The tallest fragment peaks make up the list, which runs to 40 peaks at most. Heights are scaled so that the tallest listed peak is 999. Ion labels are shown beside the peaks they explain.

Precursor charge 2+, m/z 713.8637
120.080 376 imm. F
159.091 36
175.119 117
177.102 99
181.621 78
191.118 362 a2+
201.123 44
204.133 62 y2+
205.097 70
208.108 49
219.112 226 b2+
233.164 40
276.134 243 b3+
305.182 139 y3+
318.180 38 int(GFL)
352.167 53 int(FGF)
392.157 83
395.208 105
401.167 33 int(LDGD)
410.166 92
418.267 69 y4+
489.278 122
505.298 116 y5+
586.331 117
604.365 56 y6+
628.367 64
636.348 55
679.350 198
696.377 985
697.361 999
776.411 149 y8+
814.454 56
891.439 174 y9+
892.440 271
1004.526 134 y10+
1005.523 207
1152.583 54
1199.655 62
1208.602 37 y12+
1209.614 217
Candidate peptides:
1) AFGFLDGDVSLTGK (confident)
PTMs: none; Precursor error: -0.8 ppm; Share of listed intensity explained: 35%; Observed mass: 1425.713 Da

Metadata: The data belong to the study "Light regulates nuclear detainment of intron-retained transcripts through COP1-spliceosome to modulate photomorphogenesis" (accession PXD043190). This sample is of Arabidopsis thaliana origin. Recorded for this sample: genotype: DCS1 overexpression (YFP tag); treatment: immunoprecipitation bait DCS1 (YFP tag). The enzyme used for digestion was trypsin. Tandem mass spectra were obtained on Orbitrap Fusion by means of HCD fragmentation.